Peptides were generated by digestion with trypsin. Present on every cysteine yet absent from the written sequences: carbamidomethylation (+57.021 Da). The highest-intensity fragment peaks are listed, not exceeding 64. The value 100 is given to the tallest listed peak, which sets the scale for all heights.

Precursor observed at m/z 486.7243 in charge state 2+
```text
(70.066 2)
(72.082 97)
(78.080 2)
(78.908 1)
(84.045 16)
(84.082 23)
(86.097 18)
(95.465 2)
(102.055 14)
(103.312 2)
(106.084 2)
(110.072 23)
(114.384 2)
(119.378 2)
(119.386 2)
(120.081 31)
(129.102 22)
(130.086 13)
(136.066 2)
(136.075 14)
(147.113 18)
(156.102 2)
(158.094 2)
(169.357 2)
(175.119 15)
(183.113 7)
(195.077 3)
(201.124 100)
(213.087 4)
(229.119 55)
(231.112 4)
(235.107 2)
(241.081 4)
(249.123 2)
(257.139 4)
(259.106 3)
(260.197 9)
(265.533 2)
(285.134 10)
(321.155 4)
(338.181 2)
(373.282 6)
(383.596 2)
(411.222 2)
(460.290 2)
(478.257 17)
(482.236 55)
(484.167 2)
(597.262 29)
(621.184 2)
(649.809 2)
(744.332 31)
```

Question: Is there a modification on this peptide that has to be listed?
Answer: No, none.

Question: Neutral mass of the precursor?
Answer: 971.434 Da. Working: subtract the proton mass 1.00728 from the m/z, then multiply by 2.

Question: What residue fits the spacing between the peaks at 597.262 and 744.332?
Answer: Gap of 147.070 observed, consistent with residue mass 147.068 for phenylalanine (F).

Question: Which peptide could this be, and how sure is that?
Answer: VEFDGSYR (prob. 0.98)

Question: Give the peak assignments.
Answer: 72.082 imm(V); 84.045 imm(E-H2O); 102.055 imm(E); 120.081 imm(F); 136.075 imm(Y); 158.094 y1-NH3; 175.119 y1; 201.124 a2; 229.119 b2; 321.155 y2-NH3; 338.181 y2; 482.236 y4; 597.262 y5; 744.332 y6

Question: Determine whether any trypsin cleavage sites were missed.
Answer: No.